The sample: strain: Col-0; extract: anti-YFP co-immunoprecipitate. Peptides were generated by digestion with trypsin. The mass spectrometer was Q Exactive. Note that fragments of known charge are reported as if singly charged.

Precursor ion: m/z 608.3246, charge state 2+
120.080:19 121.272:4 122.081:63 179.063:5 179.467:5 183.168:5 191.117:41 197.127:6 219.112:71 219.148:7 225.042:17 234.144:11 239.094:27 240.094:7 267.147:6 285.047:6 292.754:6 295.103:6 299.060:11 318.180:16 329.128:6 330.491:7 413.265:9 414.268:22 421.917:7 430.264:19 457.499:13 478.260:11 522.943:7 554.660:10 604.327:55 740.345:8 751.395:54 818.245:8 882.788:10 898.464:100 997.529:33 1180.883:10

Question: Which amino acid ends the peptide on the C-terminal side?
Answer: The residue is lysine (K).

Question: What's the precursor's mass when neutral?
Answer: Mass (neutral) 1214.635 Da, computed as (m/z − 1.00728) × 2.

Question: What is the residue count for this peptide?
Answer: It contains 11 residues.

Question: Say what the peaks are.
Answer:
- y2, 234.144
- y4, 430.264
- y6, 604.327
- y7, 751.395
- y8, 898.464
- y9, 997.529
- b2, 219.112
- b3, 318.180
- a2, 191.117
- internal PV, 197.127
- Imm-F, 120.080

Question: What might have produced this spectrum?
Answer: AFVFFSSPVSK
Estimated confidence: almost certain

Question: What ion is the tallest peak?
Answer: You are looking at y8 at m/z 898.464, which corresponds to the last 8 residues (FFSSPVSK), charge 1+.